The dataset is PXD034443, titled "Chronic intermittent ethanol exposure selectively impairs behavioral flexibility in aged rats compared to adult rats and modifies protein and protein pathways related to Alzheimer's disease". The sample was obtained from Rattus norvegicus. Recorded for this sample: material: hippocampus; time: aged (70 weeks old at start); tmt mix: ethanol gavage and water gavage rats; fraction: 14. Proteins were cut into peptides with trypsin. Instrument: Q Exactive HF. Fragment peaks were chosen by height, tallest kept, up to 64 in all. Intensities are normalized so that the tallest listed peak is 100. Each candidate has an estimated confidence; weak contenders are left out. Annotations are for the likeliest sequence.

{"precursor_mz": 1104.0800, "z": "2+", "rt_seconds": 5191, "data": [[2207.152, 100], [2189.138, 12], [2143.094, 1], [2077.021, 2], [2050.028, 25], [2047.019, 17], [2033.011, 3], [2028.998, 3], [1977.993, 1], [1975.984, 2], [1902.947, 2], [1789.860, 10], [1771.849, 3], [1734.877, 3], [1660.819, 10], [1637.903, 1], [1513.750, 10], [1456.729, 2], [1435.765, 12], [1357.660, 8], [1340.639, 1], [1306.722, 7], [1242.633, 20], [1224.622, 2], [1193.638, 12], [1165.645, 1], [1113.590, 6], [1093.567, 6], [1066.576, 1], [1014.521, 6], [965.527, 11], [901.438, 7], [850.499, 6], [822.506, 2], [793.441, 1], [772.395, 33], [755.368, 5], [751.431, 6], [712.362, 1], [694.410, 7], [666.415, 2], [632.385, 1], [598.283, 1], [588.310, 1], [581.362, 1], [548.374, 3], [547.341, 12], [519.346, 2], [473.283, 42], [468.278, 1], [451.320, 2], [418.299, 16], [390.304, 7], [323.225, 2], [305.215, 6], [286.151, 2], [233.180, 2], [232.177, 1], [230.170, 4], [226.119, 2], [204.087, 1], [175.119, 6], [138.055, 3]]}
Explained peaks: 175.12 (y1 +R) | 473.28 (y4 +GLQ) | 588.31 (y5 +D) | 772.40 (y7 +PS) | 901.44 (y8 +E) | 1014.52 (y9 +I) | 1113.59 (y10 +V) | 1242.63 (y11 +E) | 1357.66 (y12 +D) | 1456.73 (y13 +V) | 1513.75 (y14 +G) | 1660.82 (y15 +F) | 1789.86 (y16 +E) | 418.30 (b1 +[+304.2071]-I) | 547.34 (b2 +E) | 694.41 (b3 +F) | 751.43 (b4 +G) | 850.50 (b5 +V) | 965.53 (b6 +D) | 1193.64 (b8 +EV) | 1306.72 (b9 +I) | 1435.77 (b10 +E) | 1734.88 (b13 +PSD) | 286.15 (y2-NH3) | 755.37 (y7-NH3) | 1224.62 (y11-H2O) | 1340.64 (y12-NH3) | 1771.85 (y16-H2O) | 390.30 (a1) | 519.35 (a2) | 666.42 (a3) | 822.51 (a5) | 1165.65 (a8) | 2207.15 (parent) | 598.28 (internal-PSDGLQ) | 305.22 (tag ion)
Likeliest peptide: [+304.2071]-IEFGVDEVIEPSDGLQR
Confidence in the match: secure
Could also be: none
Modified residues: a TMTpro tag on the N-terminus
Chemical formula: C91[13C]7H156N22[15N]2O33
Share of listed intensity explained: 79%
Protein match: Ubiquitin carboxyl-terminal hydrolase 10 (Usp10, Q3KR59)
Protein positions: 56-72
Taxon: Rattus norvegicus
Order taken from the database: P11-S12, G14-Q16